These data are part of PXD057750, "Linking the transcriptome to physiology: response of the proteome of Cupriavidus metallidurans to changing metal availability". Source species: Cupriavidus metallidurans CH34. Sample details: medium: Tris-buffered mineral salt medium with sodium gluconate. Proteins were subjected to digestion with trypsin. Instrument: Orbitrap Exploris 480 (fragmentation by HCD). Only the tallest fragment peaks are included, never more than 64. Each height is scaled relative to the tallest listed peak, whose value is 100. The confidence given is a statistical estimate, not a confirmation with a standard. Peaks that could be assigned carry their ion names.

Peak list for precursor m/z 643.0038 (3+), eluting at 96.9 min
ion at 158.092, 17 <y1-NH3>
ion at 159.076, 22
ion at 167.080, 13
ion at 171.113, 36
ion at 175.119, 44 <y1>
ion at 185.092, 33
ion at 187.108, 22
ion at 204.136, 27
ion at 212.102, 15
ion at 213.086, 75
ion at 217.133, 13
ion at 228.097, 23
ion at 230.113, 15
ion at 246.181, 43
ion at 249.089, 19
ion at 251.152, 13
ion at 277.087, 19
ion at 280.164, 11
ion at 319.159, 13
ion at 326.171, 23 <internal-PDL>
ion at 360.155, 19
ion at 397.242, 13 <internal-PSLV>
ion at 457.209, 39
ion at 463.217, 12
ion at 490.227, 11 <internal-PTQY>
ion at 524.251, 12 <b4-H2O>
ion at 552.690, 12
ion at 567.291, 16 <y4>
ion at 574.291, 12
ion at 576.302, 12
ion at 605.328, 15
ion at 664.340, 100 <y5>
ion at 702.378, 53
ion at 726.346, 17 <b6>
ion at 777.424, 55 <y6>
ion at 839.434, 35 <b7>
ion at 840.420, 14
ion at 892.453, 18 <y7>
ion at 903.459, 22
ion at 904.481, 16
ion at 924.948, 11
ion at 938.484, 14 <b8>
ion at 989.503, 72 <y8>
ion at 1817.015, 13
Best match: KSYYPSLVPDLPTQYR
Probability correct: 99%
Mods: none
Elemental formula: C90H135N21O26
Calculated mass: 1925.9887 Da
Precursor error: +0.4 ppm
Bond coverage: 8 of 15
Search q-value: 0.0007
Organism: Cupriavidus metallidurans
Measured neutral mass: 1925.990 Da